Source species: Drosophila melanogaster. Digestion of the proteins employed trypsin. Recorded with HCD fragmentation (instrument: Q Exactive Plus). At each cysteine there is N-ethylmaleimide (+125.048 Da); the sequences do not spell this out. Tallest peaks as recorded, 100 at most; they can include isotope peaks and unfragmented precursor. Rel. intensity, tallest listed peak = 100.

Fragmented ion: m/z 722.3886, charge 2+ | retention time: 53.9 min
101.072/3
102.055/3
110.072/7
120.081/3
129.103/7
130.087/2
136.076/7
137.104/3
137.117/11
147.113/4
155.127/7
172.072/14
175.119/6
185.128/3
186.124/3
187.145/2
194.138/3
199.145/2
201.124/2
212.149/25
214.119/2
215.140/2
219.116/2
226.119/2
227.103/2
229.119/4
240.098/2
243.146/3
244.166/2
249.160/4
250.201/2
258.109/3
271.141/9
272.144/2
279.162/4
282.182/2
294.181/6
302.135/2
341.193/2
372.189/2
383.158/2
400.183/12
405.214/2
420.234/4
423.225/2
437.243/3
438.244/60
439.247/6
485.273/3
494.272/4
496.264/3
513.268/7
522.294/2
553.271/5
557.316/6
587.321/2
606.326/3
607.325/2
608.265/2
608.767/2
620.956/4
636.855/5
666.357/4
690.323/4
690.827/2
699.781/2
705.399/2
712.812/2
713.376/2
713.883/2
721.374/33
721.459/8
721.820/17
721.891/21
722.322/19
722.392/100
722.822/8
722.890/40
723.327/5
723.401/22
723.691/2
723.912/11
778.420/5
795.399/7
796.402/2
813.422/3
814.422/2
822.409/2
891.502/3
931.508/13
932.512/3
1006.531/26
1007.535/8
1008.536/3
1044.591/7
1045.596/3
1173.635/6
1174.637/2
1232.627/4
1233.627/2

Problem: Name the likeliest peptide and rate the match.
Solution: GNVEIK(+8.01)EIDPEGK(+8.01) - near certain, 99%

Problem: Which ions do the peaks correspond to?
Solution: Imm-E (102.055), y1-H2O (137.117), y1 (155.127), b2 (172.072), internal-NV-CO (186.124), y2-H2O (194.138), internal-VE-CO (201.124), y2 (212.149), internal-NV (214.119), internal-PE (227.103), internal-VE (229.119), a3 (243.146), internal-IK(+8.01) (250.201), b3 (271.141), b3 M+1 (272.144), y3 (341.193), a4 (372.189), b4-NH3 (383.158), b4 (400.183), y4-H2O (420.234), y4 (438.244), y4 M+1 (439.247), a5 (485.273), internal-K(+8.01)EID (494.272), b5 (513.268), y5 (553.271), y10++ (587.321), y11++ (636.855), y6 (666.357), precursor-H2O++ (713.376), precursor-H2O++ M+1 (713.883), precursor++ (722.392), precursor++ M+1 (722.890), b7 (778.420), y7 (795.399), y7 M+1 (796.402), b8 (891.502), y8 (931.508), y8 M+1 (932.512), b9 (1006.531), b9 M+1 (1007.535), b9 M+2 (1008.536), y9 (1044.591), y9 M+1 (1045.596), y10 (1173.635), y10 M+1 (1174.637), b11 (1232.627), b11 M+1 (1233.627)

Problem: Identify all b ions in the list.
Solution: b2, b3, b4, b5, b7, b8, b9 and b11.